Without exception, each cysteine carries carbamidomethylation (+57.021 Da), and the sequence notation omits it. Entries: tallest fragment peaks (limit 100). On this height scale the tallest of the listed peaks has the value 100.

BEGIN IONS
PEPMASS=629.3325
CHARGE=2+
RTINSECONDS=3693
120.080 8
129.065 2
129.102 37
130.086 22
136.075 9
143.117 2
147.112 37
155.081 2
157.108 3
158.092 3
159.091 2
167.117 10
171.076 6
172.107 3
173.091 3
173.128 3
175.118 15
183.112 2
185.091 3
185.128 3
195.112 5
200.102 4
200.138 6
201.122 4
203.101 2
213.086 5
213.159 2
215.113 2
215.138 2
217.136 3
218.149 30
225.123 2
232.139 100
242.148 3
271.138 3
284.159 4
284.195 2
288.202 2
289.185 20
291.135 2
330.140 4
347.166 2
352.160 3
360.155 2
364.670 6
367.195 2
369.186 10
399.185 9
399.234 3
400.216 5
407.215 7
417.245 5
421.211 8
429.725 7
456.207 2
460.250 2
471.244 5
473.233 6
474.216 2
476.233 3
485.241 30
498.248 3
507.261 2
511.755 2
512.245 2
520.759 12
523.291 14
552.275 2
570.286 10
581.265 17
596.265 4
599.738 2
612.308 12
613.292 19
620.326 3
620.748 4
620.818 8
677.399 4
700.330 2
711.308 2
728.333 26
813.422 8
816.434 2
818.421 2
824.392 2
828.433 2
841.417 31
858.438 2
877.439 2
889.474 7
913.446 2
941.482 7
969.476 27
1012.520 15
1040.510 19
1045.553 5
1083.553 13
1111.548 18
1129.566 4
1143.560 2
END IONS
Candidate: PDRPDFIQAAK
Estimated probability: 0.99
Modified residues: none
Precursor mass error: -0.7 ppm
Share of listed intensity explained: 61%
Bonds covered: 8 of 10
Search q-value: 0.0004
From protein: Nebulin (Neb, A0A571BF58)
Protein positions: 6321-6331
Organism: Mus musculus
Annotated peaks: 120.080 (immonium F), 129.102 (y1-H2O), 130.086 (y1-NH3), 147.112 (y1), 172.107 (QA-CO internal), 185.091 (a2), 200.102 (QA internal), 200.138 (y2-H2O), 201.122 (y2-NH3), 213.086 (b2), 218.149 (y2), 242.148 (IQ internal), 271.138 (QAA internal), 289.185 (y3), 291.135 (b5(2+)), 352.160 (b3-NH3), 360.155 (PDF internal), 364.670 (b6(2+)), 369.186 (b3), 399.234 (y4-H2O), 400.216 (y4-NH3), 417.245 (y4), 421.211 (b7(2+)), 460.250 (FIQA internal), 476.233 (b8-H2O(2+)), 485.241 (b8(2+)), 511.755 (b9-H2O(2+)), 512.245 (b9-NH3(2+)), 520.759 (b9(2+)), 523.291 (y9(2+)), 581.265 (b5), 620.326 (precursor-H2O(2+)), 620.818 (precursor-NH3(2+)), 677.399 (y6), 711.308 (b6-NH3), 728.333 (b6), 813.422 (a7), 824.392 (b7-NH3), 841.417 (b7), 889.474 (y8), 941.482 (a8), 969.476 (b8), 1012.520 (a9), 1040.510 (b9), 1083.553 (a10), 1111.548 (b10)

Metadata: Species of origin: Mus musculus. Sample conditions: strain: C57BL/6J; material: quadriceps muscle; extract: multiplexed kinase inhibitor bead enrichment. Peptides were produced with trypsin as the protease. The spectra come from Q Exactive HF, and fragmentation was by HCD.